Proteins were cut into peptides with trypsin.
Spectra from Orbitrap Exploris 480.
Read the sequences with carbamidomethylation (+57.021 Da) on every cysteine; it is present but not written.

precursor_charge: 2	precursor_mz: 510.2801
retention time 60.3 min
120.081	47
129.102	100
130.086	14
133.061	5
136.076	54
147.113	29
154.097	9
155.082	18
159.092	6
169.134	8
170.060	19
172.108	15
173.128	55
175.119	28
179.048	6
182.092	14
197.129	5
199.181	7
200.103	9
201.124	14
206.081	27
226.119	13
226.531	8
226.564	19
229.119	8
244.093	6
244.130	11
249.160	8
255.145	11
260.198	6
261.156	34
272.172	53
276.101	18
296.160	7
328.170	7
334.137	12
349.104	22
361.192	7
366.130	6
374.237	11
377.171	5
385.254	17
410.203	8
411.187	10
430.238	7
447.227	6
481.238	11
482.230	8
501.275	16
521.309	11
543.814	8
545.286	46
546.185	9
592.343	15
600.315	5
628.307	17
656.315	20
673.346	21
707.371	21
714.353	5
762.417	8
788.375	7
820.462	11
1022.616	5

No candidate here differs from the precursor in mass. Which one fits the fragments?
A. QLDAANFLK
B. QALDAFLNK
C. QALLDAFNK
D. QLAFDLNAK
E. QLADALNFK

It's B: QALDAFLNK.

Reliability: 0.99
Identified fragments:
120.081,immonium F
129.102,y1-H2O
130.086,y1-NH3
147.113,y1
172.108,a2
182.092,b2-H2O
200.103,b2
244.130,y2-NH3
261.156,y2
296.160,b3-NH3
334.137,int(DAF)
374.237,y3
410.203,b4-H2O
411.187,b4-NH3
447.227,int(LDAF)
481.238,b5-H2O
501.275,prec-H2O^2
521.309,y4
592.343,y5
628.307,b6-H2O
707.371,y6
820.462,y7